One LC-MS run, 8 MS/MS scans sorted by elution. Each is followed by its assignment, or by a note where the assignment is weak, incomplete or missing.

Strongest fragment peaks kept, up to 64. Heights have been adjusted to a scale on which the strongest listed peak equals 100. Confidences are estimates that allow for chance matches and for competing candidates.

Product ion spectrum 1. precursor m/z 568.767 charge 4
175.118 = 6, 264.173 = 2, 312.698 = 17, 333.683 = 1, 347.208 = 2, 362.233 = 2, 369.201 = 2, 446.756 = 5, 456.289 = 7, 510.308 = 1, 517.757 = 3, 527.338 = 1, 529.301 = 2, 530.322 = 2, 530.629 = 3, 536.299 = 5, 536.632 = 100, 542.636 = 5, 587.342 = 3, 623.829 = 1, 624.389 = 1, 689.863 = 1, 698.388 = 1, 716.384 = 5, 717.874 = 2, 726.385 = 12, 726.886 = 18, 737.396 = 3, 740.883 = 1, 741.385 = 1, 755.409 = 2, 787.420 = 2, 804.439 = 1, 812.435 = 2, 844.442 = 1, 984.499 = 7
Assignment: [+304.2071]-SHHAPMS[+79.9663]PGSSGGGGQPLAR
Estimated probability: 0.85
Molecular formula: C85[13C]7H148N29[15N]2O32PS
Monoisotopic mass: 2271.0541 Da
From protein: AT-rich interactive domain-containing protein 1A (ARID1A, O14497)
Protein positions: 357-376
Taxon: Homo sapiens
Observed mass: 2271.039 Da
Stretches of unproven order: S1-H2, P5-S11, G14-Q16, P17-A19
Interpreted peaks:
175.118 = 6 = y1, 264.173 = 2 = ?, 312.698 = 17 = ?, 333.683 = 1 = b3^2, 347.208 = 2 = ?, 362.233 = 2 = ?, 369.201 = 2 = b4^2, 446.756 = 5 = ?, 456.289 = 7 = y4, 510.308 = 1 = ?, 517.757 = 3 = b7-H3PO4^2, 527.338 = 1 = ?, 529.301 = 2 = b2, 530.322 = 2 = ?, 530.629 = 3 = ?, 536.299 = 5 = ?, 536.632 = 100 = ?, 542.636 = 5 = ?, 587.342 = 3 = ?, 623.829 = 1 = ?, 624.389 = 1 = ?, 689.863 = 1 = ?, 698.388 = 1 = y7, 716.384 = 5 = ?, 717.874 = 2 = ?, 726.385 = 12 = ?, 726.886 = 18 = ?, 737.396 = 3 = b4, 740.883 = 1 = ?, 741.385 = 1 = ?, 755.409 = 2 = y8, 787.420 = 2 = ?, 804.439 = 1 = ?, 812.435 = 2 = y9, 844.442 = 1 = ?, 984.499 = 7 = ?

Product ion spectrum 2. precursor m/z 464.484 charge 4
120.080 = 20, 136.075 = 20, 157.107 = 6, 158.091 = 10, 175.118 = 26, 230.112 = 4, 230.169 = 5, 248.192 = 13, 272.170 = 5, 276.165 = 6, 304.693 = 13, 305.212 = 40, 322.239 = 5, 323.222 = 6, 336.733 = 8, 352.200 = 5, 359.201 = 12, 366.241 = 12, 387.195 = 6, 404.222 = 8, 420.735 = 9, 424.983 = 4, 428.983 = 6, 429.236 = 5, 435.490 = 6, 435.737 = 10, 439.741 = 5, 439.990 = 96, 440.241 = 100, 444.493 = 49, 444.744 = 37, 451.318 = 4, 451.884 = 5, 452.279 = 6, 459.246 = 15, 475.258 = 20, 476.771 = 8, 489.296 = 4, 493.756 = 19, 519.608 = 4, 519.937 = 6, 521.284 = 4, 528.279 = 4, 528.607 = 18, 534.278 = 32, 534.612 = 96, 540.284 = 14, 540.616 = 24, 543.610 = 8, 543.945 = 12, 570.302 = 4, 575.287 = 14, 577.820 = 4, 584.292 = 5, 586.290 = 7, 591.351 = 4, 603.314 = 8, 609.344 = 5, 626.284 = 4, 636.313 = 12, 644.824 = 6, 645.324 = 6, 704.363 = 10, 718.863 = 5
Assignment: [+304.2071]-FRYS[+79.9663]GRTQAQTR
Estimated probability: 0.98
Molecular formula: C70[13C]7H125N24[15N]2O25P
Monoisotopic mass: 1853.9222 Da
Observed mass: 1853.907 Da
Stretches of unproven order: Y3-S4, G5-R6
Interpreted peaks:
120.080 = 20 = immonium F, 136.075 = 20 = immonium Y, 157.107 = 6 = y1-H2O, 158.091 = 10 = y1-NH3, 175.118 = 26 = y1, 230.112 = 4 = ?, 230.169 = 5 = ?, 248.192 = 13 = ?, 272.170 = 5 = ?, 276.165 = 6 = y2, 304.693 = 13 = b2^2, 305.212 = 40 = cleaved tag, 322.239 = 5 = ?, 323.222 = 6 = ?, 336.733 = 8 = ?, 352.200 = 5 = ?, 359.201 = 12 = ?, 366.241 = 12 = ?, 387.195 = 6 = y3-NH3, 404.222 = 8 = y3, 420.735 = 9 = b4-H3PO4^2, 424.983 = 4 = ?, 428.983 = 6 = ?, 429.236 = 5 = ?, 435.490 = 6 = ?, 435.737 = 10 = ?, 439.741 = 5 = ?, 439.990 = 96 = precursor-H3PO4^4, 440.241 = 100 = precursor-H3PO4^4+i, 444.493 = 49 = ?, 444.744 = 37 = ?, 451.318 = 4 = ?, 451.884 = 5 = ?, 452.279 = 6 = b1, 459.246 = 15 = y8^2, 475.258 = 20 = y4, 476.771 = 8 = ?, 489.296 = 4 = ?, 493.756 = 19 = y9-H3PO4^2, 519.608 = 4 = ?, 519.937 = 6 = ?, 521.284 = 4 = ?, 528.279 = 4 = ?, 528.607 = 18 = ?, 534.278 = 32 = ?, 534.612 = 96 = ?, 540.284 = 14 = ?, 540.616 = 24 = ?, 543.610 = 8 = ?, 543.945 = 12 = ?, 570.302 = 4 = ?, 575.287 = 14 = y10-H3PO4^2, 577.820 = 4 = b7-H3PO4^2, 584.292 = 5 = ?, 586.290 = 7 = y5-NH3, 591.351 = 4 = b2-NH3, 603.314 = 8 = y5, 609.344 = 5 = ?, 626.284 = 4 = ?, 636.313 = 12 = ?, 644.824 = 6 = ?, 645.324 = 6 = ?, 704.363 = 10 = y6, 718.863 = 5 = ?

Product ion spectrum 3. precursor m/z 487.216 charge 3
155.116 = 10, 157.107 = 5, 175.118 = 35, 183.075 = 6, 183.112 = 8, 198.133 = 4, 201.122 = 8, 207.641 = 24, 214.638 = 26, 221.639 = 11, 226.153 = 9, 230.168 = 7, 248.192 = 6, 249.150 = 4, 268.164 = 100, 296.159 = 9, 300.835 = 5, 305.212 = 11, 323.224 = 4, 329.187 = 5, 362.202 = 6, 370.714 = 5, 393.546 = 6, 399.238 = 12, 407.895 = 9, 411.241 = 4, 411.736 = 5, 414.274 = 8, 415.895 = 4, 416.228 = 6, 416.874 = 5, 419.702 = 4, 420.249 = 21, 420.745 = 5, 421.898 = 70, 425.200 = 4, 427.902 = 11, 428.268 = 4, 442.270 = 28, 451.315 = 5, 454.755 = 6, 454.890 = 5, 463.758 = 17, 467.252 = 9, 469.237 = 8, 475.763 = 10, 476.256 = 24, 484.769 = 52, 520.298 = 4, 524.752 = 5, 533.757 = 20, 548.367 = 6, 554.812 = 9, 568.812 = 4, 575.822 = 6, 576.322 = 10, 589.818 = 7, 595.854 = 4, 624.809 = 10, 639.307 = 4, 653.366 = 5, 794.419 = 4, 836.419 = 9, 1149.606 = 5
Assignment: [+42.0106]-AS[+79.9663]LEVSRS[+79.9663]PRR
Estimated probability: 0.95
Molecular formula: C53H96N20O24P2
Monoisotopic mass: 1458.6382 Da
From protein: Dolichol-phosphate mannosyltransferase subunit 1 (DPM1, O60762)
Protein positions: 2-12
Taxon: Homo sapiens
Observed mass: 1458.626 Da
Stretches of unproven order: A1-L3, S6-S8, P9-R10
Interpreted peaks:
155.116 = 10 = ?, 157.107 = 5 = y1-H2O, 175.118 = 35 = y1, 183.075 = 6 = b2-H3PO4, 183.112 = 8 = ?, 198.133 = 4 = ?, 201.122 = 8 = ?, 207.641 = 24 = ?, 214.638 = 26 = y3^2, 221.639 = 11 = ?, 226.153 = 9 = ?, 230.168 = 7 = ?, 248.192 = 6 = ?, 249.150 = 4 = y4-H3PO4^2, 268.164 = 100 = ?, 296.159 = 9 = b3-H3PO4, 300.835 = 5 = ?, 305.212 = 11 = ?, 323.224 = 4 = ?, 329.187 = 5 = ?, 362.202 = 6 = ?, 370.714 = 5 = y6-H3PO4^2, 393.546 = 6 = ?, 399.238 = 12 = ?, 407.895 = 9 = ?, 411.241 = 4 = y3-NH3, 411.736 = 5 = ?, 414.274 = 8 = ?, 415.895 = 4 = ?, 416.228 = 6 = ?, 416.874 = 5 = ?, 419.702 = 4 = y6^2, 420.249 = 21 = y7-H3PO4^2, 420.745 = 5 = ?, 421.898 = 70 = ?, 425.200 = 4 = b4-H3PO4, 427.902 = 11 = ?, 428.268 = 4 = y3, 442.270 = 28 = ?, 451.315 = 5 = ?, 454.755 = 6 = ?, 454.890 = 5 = ?, 463.758 = 17 = ?, 467.252 = 9 = ?, 469.237 = 8 = y7^2, 475.763 = 10 = ?, 476.256 = 24 = ?, 484.769 = 52 = y8-H3PO4^2, 520.298 = 4 = ?, 524.752 = 5 = y8-H2O^2, 533.757 = 20 = y8^2, 548.367 = 6 = ?, 554.812 = 9 = ?, 568.812 = 4 = ?, 575.822 = 6 = ?, 576.322 = 10 = ?, 589.818 = 7 = ?, 595.854 = 4 = ?, 624.809 = 10 = y10-H3PO4^2, 639.307 = 4 = ?, 653.366 = 5 = ?, 794.419 = 4 = ?, 836.419 = 9 = ?, 1149.606 = 5 = ?

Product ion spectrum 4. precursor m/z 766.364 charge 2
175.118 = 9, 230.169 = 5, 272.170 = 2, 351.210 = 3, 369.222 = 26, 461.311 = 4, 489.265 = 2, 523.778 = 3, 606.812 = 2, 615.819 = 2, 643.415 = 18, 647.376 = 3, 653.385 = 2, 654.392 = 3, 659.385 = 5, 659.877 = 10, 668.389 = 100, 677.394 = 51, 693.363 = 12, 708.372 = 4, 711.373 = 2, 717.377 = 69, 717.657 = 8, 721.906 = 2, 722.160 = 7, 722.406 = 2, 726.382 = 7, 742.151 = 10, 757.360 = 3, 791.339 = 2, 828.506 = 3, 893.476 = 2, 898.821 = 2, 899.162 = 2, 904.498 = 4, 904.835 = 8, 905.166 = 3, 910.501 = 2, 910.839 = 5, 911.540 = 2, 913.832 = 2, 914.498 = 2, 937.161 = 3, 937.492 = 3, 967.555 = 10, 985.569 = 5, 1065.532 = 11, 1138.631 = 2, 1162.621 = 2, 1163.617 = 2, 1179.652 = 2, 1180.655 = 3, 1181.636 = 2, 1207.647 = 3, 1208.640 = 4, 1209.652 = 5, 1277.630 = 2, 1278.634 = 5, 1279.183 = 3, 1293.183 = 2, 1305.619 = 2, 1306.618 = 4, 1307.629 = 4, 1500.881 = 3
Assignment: [+304.2071]-RLS[+79.9663]PSAS[+79.9663]PPR
Estimated probability: 0.90
Not ruled out: [+304.2071]-RLS[+79.9663]PS[+79.9663]ASPPR [0.05]
Localization is not certain.
Molecular formula: C53[13C]7H105N17[15N]2O23P2
Monoisotopic mass: 1530.7281 Da
Observed mass: 1530.713 Da
Stretches of unproven order: L2-S3, P4-S7
Interpreted peaks (top candidate):
175.118 = 9 = y1, 230.169 = 5 = ?, 272.170 = 2 = y2, 351.210 = 3 = y3-H2O, 369.222 = 26 = y3, 461.311 = 4 = b1, 489.265 = 2 = ?, 523.778 = 3 = ?, 606.812 = 2 = ?, 615.819 = 2 = ?, 643.415 = 18 = b3-H3PO4, 647.376 = 3 = ?, 653.385 = 2 = ?, 654.392 = 3 = ?, 659.385 = 5 = ?, 659.877 = 10 = ?, 668.389 = 100 = ?, 677.394 = 51 = ?, 693.363 = 12 = y7-H3PO4, 708.372 = 4 = ?, 711.373 = 2 = ?, 717.377 = 69 = precursor-H3PO4^2, 717.657 = 8 = ?, 721.906 = 2 = ?, 722.160 = 7 = ?, 722.406 = 2 = ?, 726.382 = 7 = ?, 742.151 = 10 = ?, 757.360 = 3 = precursor-H2O^2, 791.339 = 2 = y7, 828.506 = 3 = ?, 893.476 = 2 = ?, 898.821 = 2 = ?, 899.162 = 2 = ?, 904.498 = 4 = ?, 904.835 = 8 = ?, 905.166 = 3 = ?, 910.501 = 2 = ?, 910.839 = 5 = ?, 911.540 = 2 = ?, 913.832 = 2 = ?, 914.498 = 2 = ?, 937.161 = 3 = ?, 937.492 = 3 = ?, 967.555 = 10 = ?, 985.569 = 5 = ?, 1065.532 = 11 = b7-H3PO4, 1138.631 = 2 = ?, 1162.621 = 2 = ?, 1163.617 = 2 = ?, 1179.652 = 2 = ?, 1180.655 = 3 = ?, 1181.636 = 2 = ?, 1207.647 = 3 = ?, 1208.640 = 4 = ?, 1209.652 = 5 = ?, 1277.630 = 2 = ?, 1278.634 = 5 = ?, 1279.183 = 3 = ?, 1293.183 = 2 = ?, 1305.619 = 2 = ?, 1306.618 = 4 = ?, 1307.629 = 4 = ?, 1500.881 = 3 = ?

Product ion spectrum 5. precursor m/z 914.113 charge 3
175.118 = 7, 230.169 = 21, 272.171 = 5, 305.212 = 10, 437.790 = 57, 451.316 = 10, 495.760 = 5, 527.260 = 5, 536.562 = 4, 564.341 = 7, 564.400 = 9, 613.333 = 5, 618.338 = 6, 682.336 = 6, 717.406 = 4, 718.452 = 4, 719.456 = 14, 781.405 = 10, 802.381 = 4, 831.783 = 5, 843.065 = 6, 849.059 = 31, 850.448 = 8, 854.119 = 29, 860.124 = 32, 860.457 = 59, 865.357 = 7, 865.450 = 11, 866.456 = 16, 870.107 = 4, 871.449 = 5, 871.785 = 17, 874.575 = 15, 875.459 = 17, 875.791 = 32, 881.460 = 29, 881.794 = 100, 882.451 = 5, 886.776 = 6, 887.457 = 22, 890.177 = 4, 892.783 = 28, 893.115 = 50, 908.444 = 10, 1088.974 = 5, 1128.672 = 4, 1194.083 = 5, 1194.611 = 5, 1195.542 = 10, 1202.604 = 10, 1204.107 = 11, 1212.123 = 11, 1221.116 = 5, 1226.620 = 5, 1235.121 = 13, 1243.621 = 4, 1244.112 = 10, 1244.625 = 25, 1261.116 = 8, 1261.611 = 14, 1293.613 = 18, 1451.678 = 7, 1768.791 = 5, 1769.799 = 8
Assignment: [+304.2071]-M[+15.9949]ETVSNASSSSNPSS[+79.9663]PGRIK[+304.2071]
Estimated probability: 0.75
Not ruled out: [+304.2071]-M[+15.9949]ETVSNASSSSNPS[+79.9663]SPGRIK[+304.2071] [0.10]
Localization is not certain.
Observed mass: 2739.317 Da
Interpreted peaks (top candidate):
175.118 = 7 = ?, 230.169 = 21 = ?, 272.171 = 5 = ?, 305.212 = 10 = cleaved tag, 437.790 = 57 = y5^2, 451.316 = 10 = y1, 495.760 = 5 = ?, 527.260 = 5 = ?, 536.562 = 4 = ?, 564.341 = 7 = y8-H3PO4^2, 564.400 = 9 = y2, 613.333 = 5 = y8^2, 618.338 = 6 = b3-CH4SO, 682.336 = 6 = b3, 717.406 = 4 = b4-CH4SO, 718.452 = 4 = ?, 719.456 = 14 = ?, 781.405 = 10 = b4, 802.381 = 4 = ?, 831.783 = 5 = ?, 843.065 = 6 = ?, 849.059 = 31 = ?, 850.448 = 8 = ?, 854.119 = 29 = ?, 860.124 = 32 = ?, 860.457 = 59 = ?, 865.357 = 7 = ?, 865.450 = 11 = ?, 866.456 = 16 = ?, 870.107 = 4 = ?, 871.449 = 5 = ?, 871.785 = 17 = ?, 874.575 = 15 = y5, 875.459 = 17 = ?, 875.791 = 32 = ?, 881.460 = 29 = precursor-H3PO4^3, 881.794 = 100 = ?, 882.451 = 5 = ?, 886.776 = 6 = ?, 887.457 = 22 = ?, 890.177 = 4 = ?, 892.783 = 28 = precursor-CH4SO^3, 893.115 = 50 = precursor-CH4SO^3+i, 908.444 = 10 = precursor-NH3^3, 1088.974 = 5 = b18^2, 1128.672 = 4 = ?, 1194.083 = 5 = ?, 1194.611 = 5 = ?, 1195.542 = 10 = ?, 1202.604 = 10 = ?, 1204.107 = 11 = ?, 1212.123 = 11 = ?, 1221.116 = 5 = ?, 1226.620 = 5 = ?, 1235.121 = 13 = ?, 1243.621 = 4 = ?, 1244.112 = 10 = ?, 1244.625 = 25 = ?, 1261.116 = 8 = ?, 1261.611 = 14 = ?, 1293.613 = 18 = ?, 1451.678 = 7 = b12-CH4SO, 1768.791 = 5 = b15-H3PO4, 1769.799 = 8 = b15-H3PO4+i

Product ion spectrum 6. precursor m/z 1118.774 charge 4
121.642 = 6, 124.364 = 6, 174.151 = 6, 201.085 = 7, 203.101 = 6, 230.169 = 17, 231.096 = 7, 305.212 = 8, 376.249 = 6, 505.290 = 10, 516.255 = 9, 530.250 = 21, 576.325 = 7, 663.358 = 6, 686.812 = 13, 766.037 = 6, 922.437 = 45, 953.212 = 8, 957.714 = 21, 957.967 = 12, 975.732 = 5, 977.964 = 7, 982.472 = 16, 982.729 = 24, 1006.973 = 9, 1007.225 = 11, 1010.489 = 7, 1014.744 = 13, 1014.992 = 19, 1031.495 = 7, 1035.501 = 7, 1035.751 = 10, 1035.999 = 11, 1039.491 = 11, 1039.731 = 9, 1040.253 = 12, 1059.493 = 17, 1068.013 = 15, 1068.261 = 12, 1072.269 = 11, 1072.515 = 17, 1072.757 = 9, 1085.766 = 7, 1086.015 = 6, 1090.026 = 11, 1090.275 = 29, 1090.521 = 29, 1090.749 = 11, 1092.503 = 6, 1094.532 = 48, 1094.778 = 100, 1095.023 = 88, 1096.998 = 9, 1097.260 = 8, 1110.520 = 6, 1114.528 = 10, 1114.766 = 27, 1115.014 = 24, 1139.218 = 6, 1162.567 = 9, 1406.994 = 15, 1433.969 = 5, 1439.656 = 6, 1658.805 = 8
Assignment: [+304.2071]-AEASSGDHPTDTEMK[+304.2071]EEQK[+304.2071]SNTAGSQS[+79.9663]QVETEA
Estimated probability: 0.25
Not ruled out: [+304.2071]-AEASSGDHPTDTEMK[+304.2071]EEQK[+304.2071]SNTAGS[+79.9663]QSQVETEA [0.20]; [+304.2071]-AEASSGDHPTDTEMK[+304.2071]EEQK[+304.2071]S[+79.9663]NTAGSQSQVETEA [0.20]; [+304.2071]-AEASSGDHPTDTEMK[+304.2071]EEQK[+304.2071]SNTAGSQSQVET[+79.9663]EA [0.10]
Localization is not certain.
Observed mass: 4471.067 Da
Interpreted peaks (top candidate):
121.642 = 6 = ?, 124.364 = 6 = ?, 174.151 = 6 = ?, 201.085 = 7 = y2-H2O, 203.101 = 6 = ?, 230.169 = 17 = ?, 231.096 = 7 = ?, 305.212 = 8 = cleaved tag, 376.249 = 6 = b1, 505.290 = 10 = b2, 516.255 = 9 = ?, 530.250 = 21 = b8^2, 576.325 = 7 = b3, 663.358 = 6 = b4, 686.812 = 13 = b11^2, 766.037 = 6 = ?, 922.437 = 45 = b7, 953.212 = 8 = ?, 957.714 = 21 = ?, 957.967 = 12 = ?, 975.732 = 5 = ?, 977.964 = 7 = ?, 982.472 = 16 = ?, 982.729 = 24 = ?, 1006.973 = 9 = ?, 1007.225 = 11 = ?, 1010.489 = 7 = ?, 1014.744 = 13 = ?, 1014.992 = 19 = ?, 1031.495 = 7 = a8, 1035.501 = 7 = ?, 1035.751 = 10 = ?, 1035.999 = 11 = ?, 1039.491 = 11 = ?, 1039.731 = 9 = ?, 1040.253 = 12 = ?, 1059.493 = 17 = b8, 1068.013 = 15 = ?, 1068.261 = 12 = ?, 1072.269 = 11 = ?, 1072.515 = 17 = ?, 1072.757 = 9 = ?, 1085.766 = 7 = ?, 1086.015 = 6 = ?, 1090.026 = 11 = ?, 1090.275 = 29 = ?, 1090.521 = 29 = ?, 1090.749 = 11 = ?, 1092.503 = 6 = ?, 1094.532 = 48 = ?, 1094.778 = 100 = ?, 1095.023 = 88 = ?, 1096.998 = 9 = ?, 1097.260 = 8 = ?, 1110.520 = 6 = ?, 1114.528 = 10 = ?, 1114.766 = 27 = ?, 1115.014 = 24 = ?, 1139.218 = 6 = ?, 1162.567 = 9 = ?, 1406.994 = 15 = ?, 1433.969 = 5 = ?, 1439.656 = 6 = ?, 1658.805 = 8 = ?

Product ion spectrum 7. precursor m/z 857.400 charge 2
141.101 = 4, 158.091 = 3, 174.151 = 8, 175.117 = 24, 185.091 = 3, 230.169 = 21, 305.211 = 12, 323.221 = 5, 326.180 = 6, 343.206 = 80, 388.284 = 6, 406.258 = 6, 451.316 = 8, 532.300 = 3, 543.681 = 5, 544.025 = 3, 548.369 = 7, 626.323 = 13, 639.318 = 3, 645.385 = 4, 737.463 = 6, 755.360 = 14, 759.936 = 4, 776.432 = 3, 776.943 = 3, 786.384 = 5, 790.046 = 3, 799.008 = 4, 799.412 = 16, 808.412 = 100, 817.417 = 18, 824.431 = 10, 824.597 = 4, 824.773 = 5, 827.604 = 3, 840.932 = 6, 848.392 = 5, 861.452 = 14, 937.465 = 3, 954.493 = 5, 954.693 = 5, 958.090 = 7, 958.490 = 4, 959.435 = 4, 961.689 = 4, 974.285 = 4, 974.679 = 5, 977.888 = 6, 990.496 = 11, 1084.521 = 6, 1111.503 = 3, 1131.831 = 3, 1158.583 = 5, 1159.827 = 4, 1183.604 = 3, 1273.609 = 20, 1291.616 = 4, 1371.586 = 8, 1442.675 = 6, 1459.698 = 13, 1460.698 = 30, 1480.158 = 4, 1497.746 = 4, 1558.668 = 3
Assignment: [+304.2071]-TGS[+79.9663]LTDEPADPAR
Estimated probability: 0.98
Molecular formula: C62[13C]7H114N17[15N]2O29P
Monoisotopic mass: 1712.7943 Da
From protein: Codanin-1 (CDAN1, Q8IWY9)
Protein positions: 283-295
Taxon: Homo sapiens
Observed mass: 1712.785 Da
Stretches of unproven order: G2-S3, L4-D6, P8-D10, P11-A12
Interpreted peaks:
141.101 = 4 = ?, 158.091 = 3 = y1-NH3, 174.151 = 8 = ?, 175.117 = 24 = y1, 185.091 = 3 = ?, 230.169 = 21 = ?, 305.211 = 12 = cleaved tag, 323.221 = 5 = ?, 326.180 = 6 = y3-NH3, 343.206 = 80 = y3, 388.284 = 6 = ?, 406.258 = 6 = b1, 451.316 = 8 = ?, 532.300 = 3 = b3-H3PO4, 543.681 = 5 = ?, 544.025 = 3 = ?, 548.369 = 7 = ?, 626.323 = 13 = y6, 639.318 = 3 = ?, 645.385 = 4 = b4-H3PO4, 737.463 = 6 = ?, 755.360 = 14 = y7, 759.936 = 4 = ?, 776.432 = 3 = ?, 776.943 = 3 = ?, 786.384 = 5 = ?, 790.046 = 3 = ?, 799.008 = 4 = ?, 799.412 = 16 = ?, 808.412 = 100 = precursor-H3PO4^2, 817.417 = 18 = ?, 824.431 = 10 = ?, 824.597 = 4 = ?, 824.773 = 5 = ?, 827.604 = 3 = ?, 840.932 = 6 = ?, 848.392 = 5 = precursor-H2O^2, 861.452 = 14 = b6-H3PO4, 937.465 = 3 = ?, 954.493 = 5 = ?, 954.693 = 5 = ?, 958.090 = 7 = ?, 958.490 = 4 = ?, 959.435 = 4 = b6, 961.689 = 4 = ?, 974.285 = 4 = ?, 974.679 = 5 = ?, 977.888 = 6 = ?, 990.496 = 11 = b7-H3PO4, 1084.521 = 6 = y10, 1111.503 = 3 = ?, 1131.831 = 3 = ?, 1158.583 = 5 = b9-H3PO4, 1159.827 = 4 = ?, 1183.604 = 3 = ?, 1273.609 = 20 = b10-H3PO4, 1291.616 = 4 = ?, 1371.586 = 8 = b10, 1442.675 = 6 = ?, 1459.698 = 13 = ?, 1460.698 = 30 = ?, 1480.158 = 4 = ?, 1497.746 = 4 = ?, 1558.668 = 3 = ?

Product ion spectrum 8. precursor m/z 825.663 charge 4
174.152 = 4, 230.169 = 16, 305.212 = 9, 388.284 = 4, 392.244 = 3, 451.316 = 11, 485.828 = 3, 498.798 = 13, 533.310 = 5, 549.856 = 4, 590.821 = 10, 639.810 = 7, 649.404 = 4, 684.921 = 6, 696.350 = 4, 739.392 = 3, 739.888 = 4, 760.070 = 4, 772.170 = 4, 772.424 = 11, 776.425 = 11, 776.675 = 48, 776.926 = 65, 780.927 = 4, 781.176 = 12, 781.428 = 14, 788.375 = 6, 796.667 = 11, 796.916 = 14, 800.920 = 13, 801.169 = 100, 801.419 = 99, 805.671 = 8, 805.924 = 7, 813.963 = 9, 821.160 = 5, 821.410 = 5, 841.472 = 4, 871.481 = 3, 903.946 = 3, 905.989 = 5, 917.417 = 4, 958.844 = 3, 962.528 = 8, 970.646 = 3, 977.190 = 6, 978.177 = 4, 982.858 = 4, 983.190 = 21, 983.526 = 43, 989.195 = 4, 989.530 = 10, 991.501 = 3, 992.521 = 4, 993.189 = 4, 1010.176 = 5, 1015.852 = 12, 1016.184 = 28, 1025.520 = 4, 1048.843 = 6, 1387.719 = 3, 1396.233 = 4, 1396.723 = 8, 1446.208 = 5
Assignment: [+304.2071]-SK[+304.2071]GDS[+79.9663]DIS[+79.9663]DEEAAQQSK[+304.2071]K[+304.2071]
Estimated probability: 0.99
Molecular formula: C108[13C]28H229N27[15N]8O53P2
Monoisotopic mass: 3298.6477 Da
From protein: Zinc finger CCCH domain-containing protein 13 (ZC3H13, Q5T200)
Protein positions: 1010-1027
Taxon: Homo sapiens
Observed mass: 3298.623 Da
Stretches of unproven order: K2-D4, S5-D6, A13-Q14, S16-K17
Interpreted peaks:
174.152 = 4 = ?, 230.169 = 16 = ?, 305.212 = 9 = cleaved tag, 388.284 = 4 = ?, 392.244 = 3 = b1, 451.316 = 11 = y1, 485.828 = 3 = y3^2, 498.798 = 13 = b4^2, 533.310 = 5 = b5-H3PO4^2, 549.856 = 4 = y4^2, 590.821 = 10 = b6-H3PO4^2, 639.810 = 7 = b6^2, 649.404 = 4 = y6^2, 684.921 = 6 = y7^2, 696.350 = 4 = b7^2, 739.392 = 3 = ?, 739.888 = 4 = ?, 760.070 = 4 = ?, 772.170 = 4 = ?, 772.424 = 11 = ?, 776.425 = 11 = ?, 776.675 = 48 = ?, 776.926 = 65 = ?, 780.927 = 4 = ?, 781.176 = 12 = ?, 781.428 = 14 = ?, 788.375 = 6 = b9-H3PO4^2, 796.667 = 11 = ?, 796.916 = 14 = ?, 800.920 = 13 = ?, 801.169 = 100 = precursor-H3PO4^4, 801.419 = 99 = precursor-H3PO4^4+i, 805.671 = 8 = ?, 805.924 = 7 = ?, 813.963 = 9 = y9^2, 821.160 = 5 = precursor-H2O^4, 821.410 = 5 = precursor-NH3^4, 841.472 = 4 = ?, 871.481 = 3 = y10^2, 903.946 = 3 = ?, 905.989 = 5 = y11-H3PO4^2, 917.417 = 4 = b11-H3PO4^2, 958.844 = 3 = ?, 962.528 = 8 = y12-H3PO4^2, 970.646 = 3 = y3, 977.190 = 6 = ?, 978.177 = 4 = ?, 982.858 = 4 = ?, 983.190 = 21 = ?, 983.526 = 43 = ?, 989.195 = 4 = ?, 989.530 = 10 = ?, 991.501 = 3 = ?, 992.521 = 4 = ?, 993.189 = 4 = ?, 1010.176 = 5 = ?, 1015.852 = 12 = ?, 1016.184 = 28 = ?, 1025.520 = 4 = ?, 1048.843 = 6 = ?, 1387.719 = 3 = ?, 1396.233 = 4 = ?, 1396.723 = 8 = ?, 1446.208 = 5 = ?

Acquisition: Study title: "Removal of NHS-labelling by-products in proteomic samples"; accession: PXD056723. Species in the dataset: Homo sapiens and Bos taurus. Tryptic digests labelled with TMTpro, quenched/treated with Tris, hydroxylamine or methylamine (or methanol, ammonium hydroxide for protein mix, 3 h); channels pooled and phosphopeptides enriched with magnetic Zr IMAC beads; LC-MS/MS on Orbitrap Ascend. Recorded for this sample: strain: Expi293; material: cell line tryptic peptides; treatment: pooled quench conditions; extract: phosphopeptide enriched (Zr IMAC); pooled channels: Tris, hydroxylamine, methylamine quench. Enzyme: trypsin. Fragmentation was carried out by HCD, with Orbitrap Ascend as the instrument.